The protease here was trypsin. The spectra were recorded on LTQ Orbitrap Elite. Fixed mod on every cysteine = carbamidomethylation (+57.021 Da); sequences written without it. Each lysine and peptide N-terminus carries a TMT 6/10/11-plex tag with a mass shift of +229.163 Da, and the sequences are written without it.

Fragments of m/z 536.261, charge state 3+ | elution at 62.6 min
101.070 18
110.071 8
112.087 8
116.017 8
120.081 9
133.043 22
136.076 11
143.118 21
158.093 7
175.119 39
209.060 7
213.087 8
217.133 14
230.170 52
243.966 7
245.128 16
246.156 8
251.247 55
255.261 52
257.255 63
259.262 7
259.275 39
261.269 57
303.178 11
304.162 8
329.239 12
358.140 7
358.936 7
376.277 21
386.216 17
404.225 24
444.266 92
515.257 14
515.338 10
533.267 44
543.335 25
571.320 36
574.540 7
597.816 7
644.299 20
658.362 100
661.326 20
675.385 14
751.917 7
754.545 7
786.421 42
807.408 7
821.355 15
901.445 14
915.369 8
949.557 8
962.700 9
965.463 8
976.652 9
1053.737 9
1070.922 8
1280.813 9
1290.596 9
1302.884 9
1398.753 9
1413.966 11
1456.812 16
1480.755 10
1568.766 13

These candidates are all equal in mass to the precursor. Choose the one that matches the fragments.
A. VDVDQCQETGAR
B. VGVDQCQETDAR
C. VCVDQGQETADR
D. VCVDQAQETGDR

A fits best.

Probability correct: 99%
What each peak is: 175.119 y1; 246.156 y2; 303.178 y3; 404.225 y4; 533.267 y5; 661.326 y6; 821.355 y7; 329.239 b1; 444.266 b2; 543.335 b3; 658.362 b4; 786.421 b5; 158.093 y1-17; 386.216 y4-18; 515.257 y5-18; 644.299 y6-17; 515.338 a3; 101.070 immonium Q; 112.087 immonium R-17; 133.043 immonium C(cam); 230.170 intact tag